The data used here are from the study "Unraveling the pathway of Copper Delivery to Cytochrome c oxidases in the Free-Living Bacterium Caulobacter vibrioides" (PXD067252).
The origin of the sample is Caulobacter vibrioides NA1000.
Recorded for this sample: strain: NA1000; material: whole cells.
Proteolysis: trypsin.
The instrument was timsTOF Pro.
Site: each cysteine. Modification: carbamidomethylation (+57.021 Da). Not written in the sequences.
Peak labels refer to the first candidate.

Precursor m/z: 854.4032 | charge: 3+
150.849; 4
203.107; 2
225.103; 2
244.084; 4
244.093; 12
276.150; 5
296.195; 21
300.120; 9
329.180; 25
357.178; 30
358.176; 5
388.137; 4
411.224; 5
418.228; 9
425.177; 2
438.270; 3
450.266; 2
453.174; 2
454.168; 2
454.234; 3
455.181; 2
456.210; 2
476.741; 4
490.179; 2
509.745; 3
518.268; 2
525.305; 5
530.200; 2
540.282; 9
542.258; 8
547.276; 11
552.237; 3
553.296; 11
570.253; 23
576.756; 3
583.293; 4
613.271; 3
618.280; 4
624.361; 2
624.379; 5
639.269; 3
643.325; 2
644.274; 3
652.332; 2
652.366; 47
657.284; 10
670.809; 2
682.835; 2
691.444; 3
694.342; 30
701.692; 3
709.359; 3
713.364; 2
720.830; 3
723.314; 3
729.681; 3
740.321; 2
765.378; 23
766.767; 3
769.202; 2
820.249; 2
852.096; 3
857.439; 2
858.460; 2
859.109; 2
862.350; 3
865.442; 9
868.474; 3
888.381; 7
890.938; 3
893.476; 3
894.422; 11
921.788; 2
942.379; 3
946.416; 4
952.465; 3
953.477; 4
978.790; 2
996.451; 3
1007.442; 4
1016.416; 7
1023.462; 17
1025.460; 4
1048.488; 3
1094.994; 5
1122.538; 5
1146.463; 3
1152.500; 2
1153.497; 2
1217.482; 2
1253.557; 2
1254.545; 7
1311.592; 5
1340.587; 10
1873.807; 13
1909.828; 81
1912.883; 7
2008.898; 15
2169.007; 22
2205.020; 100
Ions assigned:
418.228,y4
547.276,y5 +E
694.342,y6 +F
765.378,y7 +A
894.422,y8 +E
1023.462,y9 +E
1152.500,y10 +E
576.756,y10 2+
1253.557,y11 +T
1340.587,y12 +S
1909.828,y19
2008.898,y20 +V
2205.020,y22 +PV
244.093,b3 +DAG
357.178,b4 +I
454.234,b5 +P
553.296,b6 +V
652.366,b7 +V
893.476,b10 +PGS
1122.538,b13 +DGG
329.180,y3-H2O
618.280,y11-H2O 2+
740.321,y14-NH3 2+
946.416,y19-H2O 2+
996.451,y20-NH3 2+
525.305,a6
296.195,int. PVV
388.137,int. EEE
1153.497,y10 iso1
Proposed peptides: {"DAGIPVVPGSDGGVSTEEEAFEAAEK": 0.99}
Error: +2.4 ppm
Matched intensity: 62%
Bond coverage: 16 of 25